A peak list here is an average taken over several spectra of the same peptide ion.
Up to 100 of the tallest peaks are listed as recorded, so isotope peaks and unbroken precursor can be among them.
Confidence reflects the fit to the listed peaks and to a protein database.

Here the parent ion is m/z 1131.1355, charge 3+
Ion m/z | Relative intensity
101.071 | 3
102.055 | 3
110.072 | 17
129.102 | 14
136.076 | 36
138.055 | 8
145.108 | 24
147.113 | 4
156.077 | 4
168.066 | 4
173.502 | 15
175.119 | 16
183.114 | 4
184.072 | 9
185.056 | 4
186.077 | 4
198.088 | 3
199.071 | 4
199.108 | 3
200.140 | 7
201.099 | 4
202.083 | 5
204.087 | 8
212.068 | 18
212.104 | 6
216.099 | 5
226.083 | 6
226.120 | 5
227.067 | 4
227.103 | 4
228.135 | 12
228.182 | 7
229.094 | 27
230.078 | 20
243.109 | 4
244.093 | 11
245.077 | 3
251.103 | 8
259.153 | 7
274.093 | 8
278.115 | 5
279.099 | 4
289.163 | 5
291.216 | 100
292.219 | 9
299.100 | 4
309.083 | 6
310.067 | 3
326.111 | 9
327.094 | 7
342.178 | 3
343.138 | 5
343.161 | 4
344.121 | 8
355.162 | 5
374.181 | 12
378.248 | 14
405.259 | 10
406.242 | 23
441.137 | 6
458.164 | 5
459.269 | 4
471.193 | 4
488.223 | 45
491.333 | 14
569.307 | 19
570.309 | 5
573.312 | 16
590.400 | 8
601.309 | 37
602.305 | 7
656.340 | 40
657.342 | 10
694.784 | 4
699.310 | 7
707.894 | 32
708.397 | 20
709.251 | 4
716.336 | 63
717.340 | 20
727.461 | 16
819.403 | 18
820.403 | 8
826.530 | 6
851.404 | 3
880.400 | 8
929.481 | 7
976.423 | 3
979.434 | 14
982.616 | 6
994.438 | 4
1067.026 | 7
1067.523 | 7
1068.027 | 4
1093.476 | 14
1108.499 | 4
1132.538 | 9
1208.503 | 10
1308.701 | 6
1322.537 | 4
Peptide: [iTRAQ4plex]-NDNIDYNNNDNIDYNNNDNC[Carbamidomethyl]YSYDK[iTRAQ4plex] (99%)
Mods: an iTRAQ 4-plex tag on the N-terminus, carbamidomethylation on C20 and an iTRAQ 4-plex tag on K25
Molecular formula: C134[13C]6H199N39[15N]2O56S
Calculated monoisotopic mass: 3390.3847 Da
Matched intensity: 60%
Bonds covered: 14 of 24
Peak annotations: 136.08 imm(Y), 145.11 tag ion, 200.14 int(NI-CO), 201.10 int(NN-CO), 202.08 int(DN-CO), 228.14 int(NI), 229.09 int(NN), 230.08 int(DN), 251.10 int(YS), 259.15 b1, 278.12 int(YN), 279.10 int(DY), 291.22 y1, 292.22 y1 isotope, 343.14 int(NNN), 343.16 int(DNI), 344.12 int(NND), 374.18 b2, 406.24 y2, 458.16 int(NNND), 471.19 b3-NH3, 488.22 b3, 569.31 y3, 570.31 y3 isotope, 573.31 a4, 601.31 b4, 602.31 b4 isotope, 656.34 y4, 657.34 y4 isotope, 699.31 b5-NH3, 716.34 b5, 717.34 b5 isotope, 819.40 y5, 820.40 y5 isotope, 976.42 b7-NH3, 979.43 y6, 1093.48 y7, 1208.50 y8, 1322.54 y9

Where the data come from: The sample originates from Plasmodium falciparum. MS2 fragmentation method: HCD.